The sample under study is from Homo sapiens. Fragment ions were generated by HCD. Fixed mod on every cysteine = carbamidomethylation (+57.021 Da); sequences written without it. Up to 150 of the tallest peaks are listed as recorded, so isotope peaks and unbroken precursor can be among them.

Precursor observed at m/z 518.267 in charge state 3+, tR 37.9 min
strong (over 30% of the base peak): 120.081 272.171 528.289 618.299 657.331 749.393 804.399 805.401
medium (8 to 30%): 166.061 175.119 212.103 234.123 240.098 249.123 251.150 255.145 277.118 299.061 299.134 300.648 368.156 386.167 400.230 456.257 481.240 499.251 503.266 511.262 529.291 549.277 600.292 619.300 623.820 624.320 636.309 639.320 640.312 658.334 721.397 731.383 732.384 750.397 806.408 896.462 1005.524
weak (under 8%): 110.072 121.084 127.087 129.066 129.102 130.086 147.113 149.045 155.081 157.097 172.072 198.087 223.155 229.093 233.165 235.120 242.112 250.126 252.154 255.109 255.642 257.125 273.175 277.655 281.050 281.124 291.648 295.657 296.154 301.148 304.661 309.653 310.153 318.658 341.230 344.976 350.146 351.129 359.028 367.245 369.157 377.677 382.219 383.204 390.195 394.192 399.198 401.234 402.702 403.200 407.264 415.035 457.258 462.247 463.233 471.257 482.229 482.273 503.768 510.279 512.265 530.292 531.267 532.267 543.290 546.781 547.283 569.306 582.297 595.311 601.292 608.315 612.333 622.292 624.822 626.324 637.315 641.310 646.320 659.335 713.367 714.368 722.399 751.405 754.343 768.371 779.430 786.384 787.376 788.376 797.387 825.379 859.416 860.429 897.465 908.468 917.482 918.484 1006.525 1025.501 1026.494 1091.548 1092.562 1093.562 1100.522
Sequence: IHPNSSLFEQQPR
Match probability: 99%
PTMs: none; Molecular formula: C68H105N21O21; Monoisotopic mass: 1551.7794 Da; Cleavages seen: 10 of 12; Order not shown by the fragments: I1-H2, P3-N4
Assigned peaks:
y5	657.331
Imm-F	120.081
y4	528.289
y6	804.399
b7	749.393
y2	272.171
y6 M+1	805.401
b6-H2O	618.299
y5 M+1	658.334
y3	400.230
b2	251.150
b6	636.309
b7-H2O	731.383
y4 M+1	529.291
b7 M+1	750.397
int(EQQ-H2O)	368.156
y5-H2O	639.320
int(FE-CO)	249.123
y4-NH3	511.262
b8	896.462
y2-NH3	255.145
int(FE)	277.118
b6-H2O M+1	619.300
int(PN)	212.103
y1	175.119
b7-H2O M+1	732.384
a7	721.397
int(PNS)	299.134
int(PNSSL)	499.251
int(EQQ)	386.167
b5	549.277
y6 M+2	806.408
b6-H2O²⁺	309.653
y6-NH3	787.376
b6 M+1	637.315
Imm-F M+1	121.084
b5-H2O	531.267
b8 M+1	897.465
y7	917.482
y6²⁺	402.702
y4-H2O	510.279
Imm-H	110.072
y2 M+1	273.175
b4	462.247
b9	1025.501
y3 M+1	401.234
a6	608.315
y6²⁺ M+1	403.200
b2 M+1	252.154
y7 M+1	918.484
y5 M+2	659.335
int(QQ)	257.125
b7 M+2	751.405
y4-NH3 M+1	512.265
int(PNS-H2O)	281.124
int(HP)	235.120
a2	223.155
y6-H2O	786.384
y3-NH3	383.204
b6-H2O²⁺ M+1	310.153
a7 M+1	722.399
y3-H2O	382.219
y6-NH3 M+1	788.376
y6-NH3²⁺	394.192
int(PNSSLF)	646.320
b5-H2O M+1	532.267
y4 M+2	530.292
int(FE-CO) M+1	250.126
b6²⁺	318.658
int(EQQ-H2O) M+1	369.157
y9	1091.548